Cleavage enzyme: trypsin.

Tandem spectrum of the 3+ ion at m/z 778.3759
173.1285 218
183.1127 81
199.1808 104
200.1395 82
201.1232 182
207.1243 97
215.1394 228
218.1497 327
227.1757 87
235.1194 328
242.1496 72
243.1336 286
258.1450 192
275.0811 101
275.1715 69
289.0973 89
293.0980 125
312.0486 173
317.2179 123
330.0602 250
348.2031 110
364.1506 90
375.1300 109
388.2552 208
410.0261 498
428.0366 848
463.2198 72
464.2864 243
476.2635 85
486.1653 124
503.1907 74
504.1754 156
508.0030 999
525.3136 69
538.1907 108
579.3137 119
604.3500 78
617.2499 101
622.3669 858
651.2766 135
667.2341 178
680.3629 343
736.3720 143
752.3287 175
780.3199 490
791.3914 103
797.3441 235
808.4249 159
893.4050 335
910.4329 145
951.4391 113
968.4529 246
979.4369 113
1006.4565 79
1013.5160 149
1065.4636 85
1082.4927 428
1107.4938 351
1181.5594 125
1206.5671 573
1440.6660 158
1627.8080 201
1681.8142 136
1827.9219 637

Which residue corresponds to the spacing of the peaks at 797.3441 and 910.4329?
Peak-to-peak difference 113.0888; matches leucine or isoleucine (L/I), residue mass 113.0841.

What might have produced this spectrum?
IEGNYGYILEVNC(cam)QTDFVAK
Estimated probability: 0.99

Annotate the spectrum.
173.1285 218 ?
183.1127 81 ?
199.1808 104 ?
200.1395 82 y2-18
201.1232 182 y2-17
207.1243 97 ?
215.1394 228 a2
218.1497 327 y2
227.1757 87 ?
235.1194 328 ?
242.1496 72 ?
243.1336 286 b2
258.1450 192 ?
275.0811 101 ?
275.1715 69 ?
289.0973 89 ?
293.0980 125 ?
312.0486 173 ?
317.2179 123 y3
330.0602 250 ?
348.2031 110 ?
364.1506 90 internal TDF
375.1300 109 ?
388.2552 208 ?
410.0261 498 ?
428.0366 848 ?
463.2198 72 internal TDFV
464.2864 243 y4
476.2635 85 ?
486.1653 124 ?
503.1907 74 internal EVNC(cam)
504.1754 156 ?
508.0030 999 ?
525.3136 69 ?
538.1907 108 ?
579.3137 119 y5
604.3500 78 ?
617.2499 101 b6-17
622.3669 858 ?
651.2766 135 ?
667.2341 178 ?
680.3629 343 y6
736.3720 143 ?
752.3287 175 ?
780.3199 490 b7-17
791.3914 103 y7-17
797.3441 235 b7
808.4249 159 y7
893.4050 335 b8-17
910.4329 145 b8
951.4391 113 ?
968.4529 246 y8
979.4369 113 ?
1006.4565 79 ?
1013.5160 149 ?
1065.4636 85 y9-17
1082.4927 428 y9
1107.4938 351 ?
1181.5594 125 y10
1206.5671 573 ?
1440.6660 158 ?
1627.8080 201 ?
1681.8142 136 y14-18
1827.9219 637 ?

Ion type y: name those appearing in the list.
y2, y3, y4, y5, y6, y7, y8, y9 and y10.

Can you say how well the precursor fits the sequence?
With a calculated m/z of 778.3755, the error comes to +0.6 ppm.

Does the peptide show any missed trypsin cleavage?
No, none.